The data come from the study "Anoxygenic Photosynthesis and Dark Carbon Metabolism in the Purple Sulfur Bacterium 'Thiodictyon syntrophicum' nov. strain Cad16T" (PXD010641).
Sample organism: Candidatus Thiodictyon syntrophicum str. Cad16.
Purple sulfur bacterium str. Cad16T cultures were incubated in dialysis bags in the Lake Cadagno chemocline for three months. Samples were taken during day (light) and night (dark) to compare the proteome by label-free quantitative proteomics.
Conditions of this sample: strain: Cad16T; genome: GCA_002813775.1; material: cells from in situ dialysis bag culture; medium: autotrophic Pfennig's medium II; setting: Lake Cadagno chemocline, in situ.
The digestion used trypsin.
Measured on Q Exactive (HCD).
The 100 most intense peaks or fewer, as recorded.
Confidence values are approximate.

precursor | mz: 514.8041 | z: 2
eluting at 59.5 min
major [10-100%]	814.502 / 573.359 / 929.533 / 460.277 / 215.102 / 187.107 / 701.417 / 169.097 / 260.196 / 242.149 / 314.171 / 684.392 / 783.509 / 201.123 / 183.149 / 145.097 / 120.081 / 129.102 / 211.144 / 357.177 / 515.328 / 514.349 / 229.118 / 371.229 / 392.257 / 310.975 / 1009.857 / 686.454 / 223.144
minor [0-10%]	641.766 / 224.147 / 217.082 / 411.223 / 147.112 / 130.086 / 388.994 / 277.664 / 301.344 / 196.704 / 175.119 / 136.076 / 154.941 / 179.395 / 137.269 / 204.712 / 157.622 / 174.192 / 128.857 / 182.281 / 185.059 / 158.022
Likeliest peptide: VDLQIAELK
Estimated confidence: near certain, 99%
Alternative assignments: nothing close
Monoisotopic mass: 1027.5914 Da | Mass error: +2.2 ppm | Explained intensity: 66% | Cleavages seen: 7 of 8 | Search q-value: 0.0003 | From protein: Coiled coil domain-containing protein (THSYN_25350, A0A2K8UEN4) | Organism: Candidatus Thiodictyon | Neutral mass: 1027.594 Da | Residues the ladder does not order: A6-E7
Peak assignments: 147.112 [y1], 260.196 [y2], 460.277 [y4], 573.359 [y5], 701.417 [y6], 814.502 [y7], 929.533 [y8], 215.102 [b2], 129.102 [y1-H2O], 130.086 [y1-NH3], 371.229 [y3-H2O], 684.392 [y6-NH3], 187.107 [a2], 201.123 [internal DL-CO], 229.118 [internal DL], 242.149 [internal LQ], 314.171 [internal IAE], 357.177 [internal DLQ]